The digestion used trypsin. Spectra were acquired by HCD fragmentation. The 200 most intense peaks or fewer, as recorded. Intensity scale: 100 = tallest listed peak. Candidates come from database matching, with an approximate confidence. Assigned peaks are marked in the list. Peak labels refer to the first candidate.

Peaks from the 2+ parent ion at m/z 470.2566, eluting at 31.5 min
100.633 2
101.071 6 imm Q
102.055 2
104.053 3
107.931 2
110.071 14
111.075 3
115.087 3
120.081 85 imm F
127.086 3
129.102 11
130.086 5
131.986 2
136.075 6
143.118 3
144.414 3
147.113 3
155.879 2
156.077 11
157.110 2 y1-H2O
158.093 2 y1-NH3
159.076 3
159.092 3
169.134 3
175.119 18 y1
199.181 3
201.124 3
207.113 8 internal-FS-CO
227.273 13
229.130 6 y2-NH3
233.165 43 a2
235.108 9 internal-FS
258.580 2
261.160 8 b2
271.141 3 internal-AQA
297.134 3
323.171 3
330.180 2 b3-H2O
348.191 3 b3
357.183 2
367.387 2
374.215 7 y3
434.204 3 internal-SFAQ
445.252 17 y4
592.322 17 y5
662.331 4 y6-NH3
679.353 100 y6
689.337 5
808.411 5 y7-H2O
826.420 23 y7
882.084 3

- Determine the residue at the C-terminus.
  Arginine, symbol R.

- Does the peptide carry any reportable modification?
  No, nothing to report.

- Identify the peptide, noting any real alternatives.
  LFSFAQAR
How sure: 99%

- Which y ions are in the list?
  y1, y3, y4, y5, y6 and y7.

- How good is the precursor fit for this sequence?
  Calculated m/z 470.2560 implies an error of +1.3 ppm.

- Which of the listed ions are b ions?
  b2 and b3.

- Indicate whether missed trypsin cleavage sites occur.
  The peptide contains none.